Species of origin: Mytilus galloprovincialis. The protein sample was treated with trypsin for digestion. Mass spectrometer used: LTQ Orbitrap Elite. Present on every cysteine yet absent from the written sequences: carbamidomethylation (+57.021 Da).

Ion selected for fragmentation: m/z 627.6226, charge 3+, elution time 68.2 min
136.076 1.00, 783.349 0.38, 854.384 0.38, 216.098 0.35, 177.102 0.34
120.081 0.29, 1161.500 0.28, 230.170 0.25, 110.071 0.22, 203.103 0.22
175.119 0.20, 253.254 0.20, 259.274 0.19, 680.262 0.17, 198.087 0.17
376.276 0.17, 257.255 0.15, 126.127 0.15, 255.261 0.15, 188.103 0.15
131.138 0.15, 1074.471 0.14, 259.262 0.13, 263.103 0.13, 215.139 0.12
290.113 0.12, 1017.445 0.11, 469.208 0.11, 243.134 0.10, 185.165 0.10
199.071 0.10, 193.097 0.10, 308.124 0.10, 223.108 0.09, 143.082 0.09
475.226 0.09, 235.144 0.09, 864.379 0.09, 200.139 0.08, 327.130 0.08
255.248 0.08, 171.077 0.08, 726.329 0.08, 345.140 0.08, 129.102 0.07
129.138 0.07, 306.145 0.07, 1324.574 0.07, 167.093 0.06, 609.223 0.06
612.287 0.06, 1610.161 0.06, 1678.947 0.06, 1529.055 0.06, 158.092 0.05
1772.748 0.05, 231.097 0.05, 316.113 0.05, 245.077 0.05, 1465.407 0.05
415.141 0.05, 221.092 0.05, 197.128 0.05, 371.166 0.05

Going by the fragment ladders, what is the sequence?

Precursor (3+) at m/z 627.6226: neutral mass 1879.846 Da.

y ions read from the C-terminal end; the starting point is water plus a proton (19.018):
y1 175.119: +156.101 = R
y ion 475.226: +300.107 = possibly H + Y, or N + W
y ion 612.287: +137.061 = H
y ion 726.329: +114.042 = perhaps N, or G + G
y ion 783.349: +57.020 = G
y ion 854.384: +71.035 = A
y ion 1017.445: +163.061 = Y
y ion 1074.471: +57.026 = G
y ion 1161.500: +87.029 = S
y ion 1324.574: +163.074 = Y
From: last y ion; to: whole peptide (MH+); difference: 556.28 = unidentified residues

b series from the N-terminal end, starting value H+ (1.007):
b2 216.098: +215.091 = possibly N + T, or Q + S
b3 345.140: +129.042 = E

Between the cleavages of b 345.140 and y 1324.574, by the precursor mass: 212.15 = possibly L/I + V

Partial sequence: (215.091 Da)E(212.15 Da)YSGYAG(114.042 Da)H(300.107 Da)R.

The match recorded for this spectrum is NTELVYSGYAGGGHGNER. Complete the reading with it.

215.091 = NT (calculated 215.091)
212.15 = LV (calculated 212.152)
114.042 = GG (calculated 114.043)
300.107 = GNE (calculated 300.107)
Total: 1879.845 Da calculated, 1879.846 Da from the precursor.

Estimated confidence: 99%
Fragment annotation: 136.076 immonium Y | 783.349 y8 | 854.384 y9 | 216.098 b2 | 1161.500 y12 | 110.071 immonium H | 203.103 int TE-CO | 175.119 y1 | 198.087 b2-H2O | 188.103 a2 | 1074.471 y11 | 215.139 int EL-CO | 290.113 int YSG-H2O | 1017.445 y10 | 243.134 int EL | 199.071 b2-NH3 | 193.097 int GY-CO | 308.124 int YSG | 475.226 y4 | 327.130 b3-H2O | 726.329 y7 | 345.140 b3 | 1324.574 y13 | 612.287 y5 | 158.092 y1-NH3 | 231.097 int TE | 221.092 int GY